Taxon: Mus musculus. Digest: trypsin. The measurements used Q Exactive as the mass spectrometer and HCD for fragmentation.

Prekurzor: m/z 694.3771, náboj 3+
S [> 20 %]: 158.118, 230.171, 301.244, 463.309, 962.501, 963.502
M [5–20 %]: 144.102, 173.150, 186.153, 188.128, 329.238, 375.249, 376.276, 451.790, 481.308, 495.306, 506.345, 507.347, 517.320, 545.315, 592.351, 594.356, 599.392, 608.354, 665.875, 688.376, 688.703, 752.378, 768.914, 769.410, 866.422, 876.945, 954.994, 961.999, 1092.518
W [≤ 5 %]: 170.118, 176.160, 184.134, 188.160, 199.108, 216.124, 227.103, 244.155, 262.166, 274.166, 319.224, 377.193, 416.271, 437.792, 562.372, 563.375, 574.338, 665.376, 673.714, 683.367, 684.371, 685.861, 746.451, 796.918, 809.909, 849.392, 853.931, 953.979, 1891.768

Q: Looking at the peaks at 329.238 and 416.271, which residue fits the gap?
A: The spacing comes out at 87.033. That corresponds to serine (S), residue mass 87.032.

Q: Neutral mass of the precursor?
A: In daltons, 2080.109, from (m/z − 1.00728) × 3.

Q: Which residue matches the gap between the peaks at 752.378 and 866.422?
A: With a residue mass of 114.043, asparagine (N) matches the gap of 114.044.

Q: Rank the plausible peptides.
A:
  (tmt)-VSEK(tmt)SPENC(cam)ESK(tmt) [high]

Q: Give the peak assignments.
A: 230.171 (tag ion); 301.244 (a1); 329.238 (b1); 376.276 (y1); 416.271 (b2); 451.790 (b4²⁺); 463.309 (y2); 495.306 (b5²⁺); 517.320 (a3); 545.315 (b3); 574.338 (y3-H2O); 592.351 (y3); 608.354 (b7²⁺); 665.376 (b8²⁺); 688.376 (prec-H2O³⁺); 688.703 (prec-NH3³⁺); 752.378 (y4); 768.914 (y9²⁺); 769.410 (y9²⁺ iso1); 809.909 (b10²⁺); 849.392 (y5-NH3); 866.422 (y5); 876.945 (y11²⁺); 1092.518 (y7)

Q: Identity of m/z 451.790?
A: m/z: 451.790 | Ion: b4²⁺ | Description: the first 4 residues (VSEK), charge 2+

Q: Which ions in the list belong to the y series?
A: y1, y2, y3, y4, y5, y7, y9 and y11.